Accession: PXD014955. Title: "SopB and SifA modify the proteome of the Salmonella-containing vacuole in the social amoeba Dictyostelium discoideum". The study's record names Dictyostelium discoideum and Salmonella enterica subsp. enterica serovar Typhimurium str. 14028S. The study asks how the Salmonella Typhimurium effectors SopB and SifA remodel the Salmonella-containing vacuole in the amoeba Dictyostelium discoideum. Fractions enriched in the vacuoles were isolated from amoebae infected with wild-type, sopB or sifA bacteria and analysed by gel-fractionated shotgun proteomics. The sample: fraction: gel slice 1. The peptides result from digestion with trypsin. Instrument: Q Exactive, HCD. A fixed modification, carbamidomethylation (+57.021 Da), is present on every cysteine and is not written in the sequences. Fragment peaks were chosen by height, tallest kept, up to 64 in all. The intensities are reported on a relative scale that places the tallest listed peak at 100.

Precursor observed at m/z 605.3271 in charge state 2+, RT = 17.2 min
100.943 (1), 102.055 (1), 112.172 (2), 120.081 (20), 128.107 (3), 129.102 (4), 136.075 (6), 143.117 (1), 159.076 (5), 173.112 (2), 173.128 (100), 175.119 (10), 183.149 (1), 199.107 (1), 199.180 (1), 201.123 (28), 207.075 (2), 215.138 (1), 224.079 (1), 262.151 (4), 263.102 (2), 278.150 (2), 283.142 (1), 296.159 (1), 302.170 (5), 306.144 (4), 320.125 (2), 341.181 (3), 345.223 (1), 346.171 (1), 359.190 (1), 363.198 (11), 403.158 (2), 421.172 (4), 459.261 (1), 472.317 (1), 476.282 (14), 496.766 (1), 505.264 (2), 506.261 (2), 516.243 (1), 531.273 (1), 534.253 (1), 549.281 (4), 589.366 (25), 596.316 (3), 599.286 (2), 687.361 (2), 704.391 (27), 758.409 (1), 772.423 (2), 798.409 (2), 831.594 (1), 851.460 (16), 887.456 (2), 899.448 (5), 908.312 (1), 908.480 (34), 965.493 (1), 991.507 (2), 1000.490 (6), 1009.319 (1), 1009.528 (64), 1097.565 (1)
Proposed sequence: SITGFDLLTSR, probability 99%
PTMs: none
Molecular formula: C53H88N14O18
Monoisotopic mass: 1208.6401 Da
Error: -0.4 ppm
Intensity explained: 84%
From protein: Nck-associated protein 1 homolog (napA, Q869Q3)
Order not shown by the fragments: S1-I2
Annotated peaks: 120.081 (F immonium), 159.076 (TG internal), 173.128 (a2), 175.119 (y1), 201.123 (b2), 215.138 (IT internal), 262.151 (y2), 263.102 (FD internal), 302.170 (b3), 306.144 (TGF internal), 320.125 (GFD internal), 341.181 (b4-H2O), 346.171 (y3-NH3), 359.190 (b4), 363.198 (y3), 421.172 (TGFD internal), 476.282 (y4), 505.264 (y9²⁺), 506.261 (b5), 589.366 (y5), 596.316 (p-H2O²⁺), 687.361 (y6-NH3), 704.391 (y6), 851.460 (y7), 908.480 (y8), 1009.528 (y9)